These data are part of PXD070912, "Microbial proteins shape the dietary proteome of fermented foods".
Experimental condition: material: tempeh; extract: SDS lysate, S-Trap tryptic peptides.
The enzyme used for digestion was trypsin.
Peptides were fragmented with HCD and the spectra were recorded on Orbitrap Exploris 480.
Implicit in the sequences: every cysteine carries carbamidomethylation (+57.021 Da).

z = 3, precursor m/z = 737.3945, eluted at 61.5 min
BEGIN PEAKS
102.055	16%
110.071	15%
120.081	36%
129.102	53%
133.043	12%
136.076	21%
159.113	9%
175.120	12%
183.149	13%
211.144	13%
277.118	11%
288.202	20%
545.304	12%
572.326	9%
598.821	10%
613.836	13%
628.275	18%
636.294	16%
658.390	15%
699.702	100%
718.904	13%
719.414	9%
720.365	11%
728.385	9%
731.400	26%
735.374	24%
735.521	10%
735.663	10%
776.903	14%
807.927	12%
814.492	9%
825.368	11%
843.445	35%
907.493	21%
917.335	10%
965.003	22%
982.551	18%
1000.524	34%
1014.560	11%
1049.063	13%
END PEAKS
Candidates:
1) LPADKAVTREDAEGVIGAELR (very strong, 99%)
Molecular formula: C94H160N28O33
Precursor error: -3.9 ppm
Matched intensity: 54%
Marked peaks:
BEGIN PEAKS
102.055	16% "imm E"
110.071	15% "n/a"
120.081	36% "n/a"
129.102	53% "n/a"
133.043	12% "n/a"
136.076	21% "n/a"
159.113	9% "n/a"
175.120	12% "y1"
183.149	13% "a2"
211.144	13% "b2"
277.118	11% "n/a"
288.202	20% "y2"
545.304	12% "y5"
572.326	9% "n/a"
598.821	10% "b11++"
613.836	13% "n/a"
628.275	18% "n/a"
636.294	16% "n/a"
658.390	15% "y6"
699.702	100% "y20+++"
718.904	13% "n/a"
719.414	9% "n/a"
720.365	11% "n/a"
728.385	9% "n/a"
731.400	26% "prec-H2O+++"
735.374	24% "n/a"
735.521	10% "n/a"
735.663	10% "n/a"
776.903	14% "b15++"
807.927	12% "y15++"
814.492	9% "n/a"
825.368	11% "n/a"
843.445	35% "y16++"
907.493	21% "y17++"
917.335	10% "n/a"
965.003	22% "y18++"
982.551	18% "n/a"
1000.524	34% "y19++"
1014.560	11% "y10"
1049.063	13% "y20++"
END PEAKS